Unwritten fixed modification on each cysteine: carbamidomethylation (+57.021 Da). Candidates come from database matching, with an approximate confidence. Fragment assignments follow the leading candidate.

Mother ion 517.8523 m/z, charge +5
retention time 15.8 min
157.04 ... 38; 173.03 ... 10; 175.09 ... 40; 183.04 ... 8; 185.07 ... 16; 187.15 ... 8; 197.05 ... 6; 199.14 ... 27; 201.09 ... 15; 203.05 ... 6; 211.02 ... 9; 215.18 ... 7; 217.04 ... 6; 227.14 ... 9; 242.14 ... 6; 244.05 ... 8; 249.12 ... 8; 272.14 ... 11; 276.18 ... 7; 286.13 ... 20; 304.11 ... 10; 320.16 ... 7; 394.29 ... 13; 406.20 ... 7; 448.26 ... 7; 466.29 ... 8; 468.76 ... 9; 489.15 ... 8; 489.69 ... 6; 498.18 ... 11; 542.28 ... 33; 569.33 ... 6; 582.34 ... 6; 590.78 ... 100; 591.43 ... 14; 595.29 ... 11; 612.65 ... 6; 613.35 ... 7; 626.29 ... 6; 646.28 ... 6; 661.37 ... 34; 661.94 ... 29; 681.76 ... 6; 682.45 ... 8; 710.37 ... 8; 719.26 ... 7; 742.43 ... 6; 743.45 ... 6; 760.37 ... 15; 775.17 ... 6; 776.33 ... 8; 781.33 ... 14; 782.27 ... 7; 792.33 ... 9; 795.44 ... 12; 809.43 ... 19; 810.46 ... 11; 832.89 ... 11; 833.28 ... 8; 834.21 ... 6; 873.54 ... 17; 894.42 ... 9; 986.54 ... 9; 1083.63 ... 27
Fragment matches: 157.04 = y1-18 or a2; 175.09 = y1; 185.07 = b2; 272.14 = y2; 448.26 = y4-18; 466.29 = y4; 595.29 = y5; 646.28 = a7; 661.94 = b13^2; 710.37 = y6; 781.33 = y7; 894.42 = y8
Suggested sequence: AIISSSDDSSDEDKLKIADEGHPR, 90%
PTMs: none | Formula: C106H173N31O44 | Cleavages seen: 9 of 23 | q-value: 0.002 | Species: Homo sapiens | Precursor neutral mass: 2584.225 Da

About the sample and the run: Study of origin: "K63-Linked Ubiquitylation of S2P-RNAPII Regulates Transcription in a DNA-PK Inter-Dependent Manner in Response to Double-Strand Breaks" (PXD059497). Species of origin: Homo sapiens. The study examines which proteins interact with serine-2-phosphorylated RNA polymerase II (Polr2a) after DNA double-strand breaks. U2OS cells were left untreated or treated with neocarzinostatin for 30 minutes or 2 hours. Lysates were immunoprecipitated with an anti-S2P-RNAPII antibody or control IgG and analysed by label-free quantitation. Sample conditions: strain: U2OS; material: cell lysate immunoprecipitate; treatment: neocarzinostatin; time: 2 h; antibody: S2P-RNAPII; extract: immunoprecipitation, on-bead digestion. Digestion enzyme: trypsin. Acquisition details: instrument Orbitrap Fusion Lumos, fragmentation HCD. MS2 resolution: low (0.5 m/z tolerance).